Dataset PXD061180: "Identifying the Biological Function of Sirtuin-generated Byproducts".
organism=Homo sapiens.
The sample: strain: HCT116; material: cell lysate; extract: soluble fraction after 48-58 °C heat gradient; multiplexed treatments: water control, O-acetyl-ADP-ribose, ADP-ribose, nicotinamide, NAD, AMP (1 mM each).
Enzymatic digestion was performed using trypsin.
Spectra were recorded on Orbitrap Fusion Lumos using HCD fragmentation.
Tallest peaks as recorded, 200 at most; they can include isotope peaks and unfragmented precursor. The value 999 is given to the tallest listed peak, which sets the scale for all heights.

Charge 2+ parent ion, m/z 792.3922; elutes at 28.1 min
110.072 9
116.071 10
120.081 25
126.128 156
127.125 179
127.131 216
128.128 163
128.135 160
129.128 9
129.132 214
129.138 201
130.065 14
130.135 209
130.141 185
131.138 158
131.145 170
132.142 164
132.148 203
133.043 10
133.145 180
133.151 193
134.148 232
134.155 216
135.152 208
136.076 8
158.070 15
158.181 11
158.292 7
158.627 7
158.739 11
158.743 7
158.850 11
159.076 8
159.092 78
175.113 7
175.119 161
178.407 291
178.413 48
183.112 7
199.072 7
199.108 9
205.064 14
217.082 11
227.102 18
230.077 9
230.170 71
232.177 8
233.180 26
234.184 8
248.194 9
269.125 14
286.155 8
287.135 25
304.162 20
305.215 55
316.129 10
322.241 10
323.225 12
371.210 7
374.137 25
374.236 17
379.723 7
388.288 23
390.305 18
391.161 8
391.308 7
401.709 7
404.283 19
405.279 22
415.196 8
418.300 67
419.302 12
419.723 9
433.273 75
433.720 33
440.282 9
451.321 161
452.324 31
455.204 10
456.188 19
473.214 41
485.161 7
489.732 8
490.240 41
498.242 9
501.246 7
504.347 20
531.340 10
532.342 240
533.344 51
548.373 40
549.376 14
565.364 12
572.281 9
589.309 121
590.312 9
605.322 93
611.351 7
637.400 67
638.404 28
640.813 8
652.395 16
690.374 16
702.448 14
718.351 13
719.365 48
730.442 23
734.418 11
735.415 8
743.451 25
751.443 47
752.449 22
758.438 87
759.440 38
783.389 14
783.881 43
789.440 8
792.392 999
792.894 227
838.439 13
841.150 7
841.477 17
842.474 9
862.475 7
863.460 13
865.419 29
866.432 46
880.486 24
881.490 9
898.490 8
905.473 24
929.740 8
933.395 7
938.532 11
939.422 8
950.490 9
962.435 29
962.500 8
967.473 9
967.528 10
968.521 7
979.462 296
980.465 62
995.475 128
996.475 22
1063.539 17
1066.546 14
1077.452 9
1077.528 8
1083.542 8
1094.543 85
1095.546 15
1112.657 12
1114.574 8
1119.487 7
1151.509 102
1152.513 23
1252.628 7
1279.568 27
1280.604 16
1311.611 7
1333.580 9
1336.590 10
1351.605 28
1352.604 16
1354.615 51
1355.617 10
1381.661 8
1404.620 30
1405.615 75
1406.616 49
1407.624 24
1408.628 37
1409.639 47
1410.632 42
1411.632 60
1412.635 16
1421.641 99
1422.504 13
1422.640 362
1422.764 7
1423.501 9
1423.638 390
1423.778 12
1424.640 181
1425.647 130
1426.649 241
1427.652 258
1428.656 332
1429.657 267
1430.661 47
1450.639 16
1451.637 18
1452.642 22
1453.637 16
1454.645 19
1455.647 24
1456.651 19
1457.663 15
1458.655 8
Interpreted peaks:
y1: 175.12
y2: 304.16
y3: 490.24
y4: 589.31
y5: 718.35
y6: 865.42
y7: 979.46
y9: 1151.51
b1: 433.27
b3: 605.32
b4: 719.37
b5: 866.43
b6: 995.48
b7: 1094.54
y2-NH3: 287.14
y3-NH3: 473.21
y4-NH3: 572.28
y7-NH3: 962.44
a1: 405.28
a5: 838.44
a7: 1066.55
parent-H2O++: 783.39
parent-NH3++: 783.88
parent++: 792.39
NFE internal: 391.16
EVW internal: 415.20
Imm-F: 120.08
Imm-W: 159.09
whole tag: 305.22
reporter ion: 126.13
reporter ion: 127.13
reporter ion: 127.13
reporter ion: 128.13
reporter ion: 128.14
reporter ion: 129.13
reporter ion: 129.13
reporter ion: 129.14
reporter ion: 130.14
reporter ion: 130.14
reporter ion: 131.14
reporter ion: 131.15
reporter ion: 132.14
reporter ion: 132.15
reporter ion: 133.15
reporter ion: 133.15
reporter ion: 134.15
reporter ion: 134.16
reporter ion: 135.15
y4 13C: 590.31
parent++ 13C: 792.89
y7 13C: 980.47
b6 13C: 996.48
b7 13C: 1095.55
y9 13C: 1152.51
Proposed peptides:
* [+304.2071]-QGDNFEVWER, 0.99
Molecular formula: C64[13C]7H103N17[15N]2O22 | Calculated mass: 1582.7701 Da | Backbone bonds with an ion: 8 of 9 | Protein match: Alpha-galactosidase A (GLA, P06280) | Location: 333-342 | Taxon: Homo sapiens | Observed mass: 1582.770 Da